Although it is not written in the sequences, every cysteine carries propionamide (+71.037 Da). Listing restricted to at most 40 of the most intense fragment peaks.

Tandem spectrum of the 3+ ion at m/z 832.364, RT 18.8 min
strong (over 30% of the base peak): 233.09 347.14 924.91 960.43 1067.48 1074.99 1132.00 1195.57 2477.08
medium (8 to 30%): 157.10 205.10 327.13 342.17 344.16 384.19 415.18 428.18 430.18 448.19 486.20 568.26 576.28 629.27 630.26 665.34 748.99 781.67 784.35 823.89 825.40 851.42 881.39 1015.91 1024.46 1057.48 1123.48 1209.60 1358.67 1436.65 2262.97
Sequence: TMNTQASDCNYKSEWNNYVR
Posterior probability: 0.99
Alternative assignments: none in contention
Elemental formula: C104H155N31O37S2
Monoisotopic mass: 2494.0642 Da
Share of listed intensity explained: 69%
Cleavages seen: 11 of 19
Species: Dicentrarchus labrax
Observed mass: 2494.070 Da
Fragment ions:
  665.34 y5
  851.42 y6
  1067.48 y8
  1195.57 y9
  1358.67 y10
  881.39 y13 2+
  924.91 y14 2+
  960.43 y15 2+
  1024.46 y16 2+
  1074.99 y17 2+
  2262.97 y18
  1132.00 y18 2+
  233.09 b2
  347.14 b3
  448.19 b4
  1123.48 y18-NH3 2+
  430.18 b4-H2O
  629.27 b6-H2O
  630.26 b6-NH3
  205.10 a2
  344.16 int NTQ

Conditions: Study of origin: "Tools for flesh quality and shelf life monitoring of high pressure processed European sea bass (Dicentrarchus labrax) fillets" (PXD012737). The sample analysed here came from Dicentrarchus labrax. Experimental condition: run type: pooled QC. Peptides were generated by digestion with trypsin. Acquisition was done on TripleTOF 5600.